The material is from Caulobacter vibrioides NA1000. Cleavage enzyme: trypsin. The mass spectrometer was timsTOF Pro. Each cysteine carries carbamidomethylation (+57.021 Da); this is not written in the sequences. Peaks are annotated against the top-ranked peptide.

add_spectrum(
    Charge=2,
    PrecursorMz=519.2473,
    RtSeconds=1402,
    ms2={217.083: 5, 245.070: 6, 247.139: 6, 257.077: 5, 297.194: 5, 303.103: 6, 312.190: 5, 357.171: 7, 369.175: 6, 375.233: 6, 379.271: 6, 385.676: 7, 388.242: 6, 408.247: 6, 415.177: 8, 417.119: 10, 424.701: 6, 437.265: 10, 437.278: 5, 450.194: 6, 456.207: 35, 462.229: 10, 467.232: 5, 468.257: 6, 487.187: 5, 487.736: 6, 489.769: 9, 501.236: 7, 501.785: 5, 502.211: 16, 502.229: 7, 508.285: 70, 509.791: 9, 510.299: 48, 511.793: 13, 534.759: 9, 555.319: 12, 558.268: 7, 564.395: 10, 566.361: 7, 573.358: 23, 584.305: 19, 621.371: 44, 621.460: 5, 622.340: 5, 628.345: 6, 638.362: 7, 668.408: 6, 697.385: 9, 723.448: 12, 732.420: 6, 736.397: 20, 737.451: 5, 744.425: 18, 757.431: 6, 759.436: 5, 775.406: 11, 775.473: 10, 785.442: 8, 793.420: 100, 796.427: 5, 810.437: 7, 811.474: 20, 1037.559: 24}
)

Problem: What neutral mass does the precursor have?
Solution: Mass (neutral) 1036.480 Da, computed as (m/z − 1.00728) × 2.

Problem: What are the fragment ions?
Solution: 508.285 y4 | 621.371 y5 | 736.397 y6 | 793.420 y7 | 775.406 y7-H2O | 217.083 a2

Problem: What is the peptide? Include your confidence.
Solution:
* DEGDIAYVR (99%)

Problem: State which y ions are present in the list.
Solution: y4, y5, y6 and y7.